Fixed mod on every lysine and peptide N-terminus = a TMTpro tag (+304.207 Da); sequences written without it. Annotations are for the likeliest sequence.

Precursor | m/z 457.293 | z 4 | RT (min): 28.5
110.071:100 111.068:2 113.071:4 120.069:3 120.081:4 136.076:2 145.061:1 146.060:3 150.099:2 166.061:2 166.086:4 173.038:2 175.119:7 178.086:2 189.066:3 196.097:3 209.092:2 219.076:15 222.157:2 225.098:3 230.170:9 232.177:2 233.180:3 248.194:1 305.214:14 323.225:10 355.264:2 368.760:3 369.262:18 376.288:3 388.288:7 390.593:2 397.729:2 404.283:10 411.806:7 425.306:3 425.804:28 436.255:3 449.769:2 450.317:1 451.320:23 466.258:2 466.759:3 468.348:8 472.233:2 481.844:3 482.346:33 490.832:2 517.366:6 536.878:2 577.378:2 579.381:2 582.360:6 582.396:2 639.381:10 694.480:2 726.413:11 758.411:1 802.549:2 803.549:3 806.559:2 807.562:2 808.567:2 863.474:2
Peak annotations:
- y1 +K, 451.320
- y2 +M, 582.360
- y3 +G, 639.381
- y4 +S, 726.413
- y5 +H, 863.474
- b1²⁺ +K, 369.262
- b2²⁺ +L, 425.804
- b3²⁺ +L, 482.346
- internal SG, 145.061
- internal HS, 225.098
- imm. H, 110.071
- tag ion, 305.214
Proposed sequence: KLLHSGMK
ID confidence: 0.99
Monoisotopic mass: 1825.1429 Da; Cleavages seen: 7 of 7; Observed mass: 1825.143 Da

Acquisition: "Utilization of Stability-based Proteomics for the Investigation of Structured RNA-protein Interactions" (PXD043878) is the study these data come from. Sampled organism(s): Homo sapiens. Sample details: strain: LNCaP; material: nuclear lysate. Protein digestion was performed with trypsin. The measurements used Orbitrap Exploris 480 as the mass spectrometer and HCD for fragmentation.